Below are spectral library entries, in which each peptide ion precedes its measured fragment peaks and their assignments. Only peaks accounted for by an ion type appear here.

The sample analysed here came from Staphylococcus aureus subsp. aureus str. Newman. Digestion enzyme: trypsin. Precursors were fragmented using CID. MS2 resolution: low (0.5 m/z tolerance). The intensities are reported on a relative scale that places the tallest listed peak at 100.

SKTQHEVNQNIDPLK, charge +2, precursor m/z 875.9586
• 357.2(39%) <y3>
• 358.3(5%) <y3 isotope>
• 472.4(12%) <y4>
• 564.4(5%) <b5-18>
• 582.3(10%) <b5>
• 585.4(5%) <y5>
• 711.4(12%) <b6>
• 712.4(5%) <b6 isotope>
• 746.6(18%) <b13^2+>
• 768.6(31%) <y13^2+>
• 782.5(4%) <a7>
• 792.5(5%) <b7-18>
• 803.0(21%) <b14^2+>
• 810.5(23%) <b7>
• 924.4(6%) <b8>
• 941.6(25%) <y8>
• 942.5(6%) <y8 isotope>
• 1040.7(26%) <y9>
• 1041.8(6%) <y9 isotope>
• 1052.7(8%) <b9>
• 1169.7(23%) <y10>
• 1279.7(16%) <b11>
• 1280.8(6%) <b11 isotope>
• 1306.8(31%) <y11>
• 1307.9(8%) <y11 isotope>
• 1377.8(13%) <b12-17>
• 1378.8(6%) <b12-17 isotope>
• 1394.8(100%) <b12>
• 1395.8(37%) <b12 isotope>
Estimated confidence: 0.99